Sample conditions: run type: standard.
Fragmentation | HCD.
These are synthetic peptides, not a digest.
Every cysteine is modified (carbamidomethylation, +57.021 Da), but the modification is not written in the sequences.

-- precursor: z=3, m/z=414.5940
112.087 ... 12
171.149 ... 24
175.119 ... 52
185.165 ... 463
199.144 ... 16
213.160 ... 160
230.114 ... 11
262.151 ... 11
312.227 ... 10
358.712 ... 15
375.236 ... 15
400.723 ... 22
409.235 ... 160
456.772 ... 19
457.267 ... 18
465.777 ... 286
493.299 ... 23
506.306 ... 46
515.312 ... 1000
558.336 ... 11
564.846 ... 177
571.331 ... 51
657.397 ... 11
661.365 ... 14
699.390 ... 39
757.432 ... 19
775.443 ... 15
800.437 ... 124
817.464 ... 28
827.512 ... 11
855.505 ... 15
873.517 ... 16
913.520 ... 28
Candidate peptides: {"LVVITQGRLSR": "very high, 99%"}
Modifications: none
Calculated mass: 1240.7616 Da
Error: -1.1 ppm
Explained intensity: 95%
Cleavages seen: 8 of 10
Order not fixed by the main ion series: Q6-R8
Fragment ions:
112.087 ... 12 immonium R-NH3
171.149 ... 24 internal VV-CO
175.119 ... 52 y1
185.165 ... 463 a2
199.144 ... 16 internal VV
213.160 ... 160 b2
230.114 ... 11 internal TQ
262.151 ... 11 y2
312.227 ... 10 b3
358.712 ... 15 y6^2+
375.236 ... 15 y3
400.723 ... 22 y7-NH3^2+
409.235 ... 160 y7^2+
456.772 ... 19 y8-H2O^2+
457.267 ... 18 y8-NH3^2+
465.777 ... 286 y8^2+
493.299 ... 23 none
506.306 ... 46 y9-H2O^2+
515.312 ... 1000 y9^2+
558.336 ... 11 none
564.846 ... 177 y10^2+
571.331 ... 51 y5-NH3
657.397 ... 11 none
661.365 ... 14 none
699.390 ... 39 y6-NH3
757.432 ... 19 none
775.443 ... 15 none
800.437 ... 124 y7-NH3
817.464 ... 28 y7
827.512 ... 11 none
855.505 ... 15 none
873.517 ... 16 none
913.520 ... 28 y8-NH3